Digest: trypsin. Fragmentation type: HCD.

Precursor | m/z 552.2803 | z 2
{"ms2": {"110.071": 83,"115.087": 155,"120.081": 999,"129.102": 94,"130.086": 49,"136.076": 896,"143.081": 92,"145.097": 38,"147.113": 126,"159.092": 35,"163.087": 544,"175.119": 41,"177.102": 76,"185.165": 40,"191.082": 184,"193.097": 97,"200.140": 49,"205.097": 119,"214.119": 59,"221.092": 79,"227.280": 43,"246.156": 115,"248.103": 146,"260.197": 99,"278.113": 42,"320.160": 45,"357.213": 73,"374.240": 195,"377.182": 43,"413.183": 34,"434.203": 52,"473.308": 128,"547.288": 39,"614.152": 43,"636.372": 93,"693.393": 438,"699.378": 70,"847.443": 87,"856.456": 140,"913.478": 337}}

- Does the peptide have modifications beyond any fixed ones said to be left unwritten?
  Yes. Modification list: carbamylation on the N-terminus.

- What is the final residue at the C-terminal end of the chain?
  K, that is, lysine.

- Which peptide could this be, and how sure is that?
  [Carbamyl]-FGYGYVNLK
Estimated probability: 0.85
Runners-up: none of these 0.15

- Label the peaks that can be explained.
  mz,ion
120.081,imm F
129.102,y_1-H2O
130.086,y_1-NH3
136.076,imm Y
147.113,y_1
163.087,a_1
191.082,b_1
193.097,internal GY-CO
214.119,internal VN
221.092,internal GY
248.103,b_2
260.197,y_2
278.113,internal GYG
320.160,internal GYV
357.213,y_3-NH3
374.240,y_3
377.182,internal YVN
434.203,internal GYVN
473.308,y_4
636.372,y_5
693.393,y_6
856.456,y_7
913.478,y_8

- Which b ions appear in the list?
  b1 and b2.

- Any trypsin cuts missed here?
  There are none.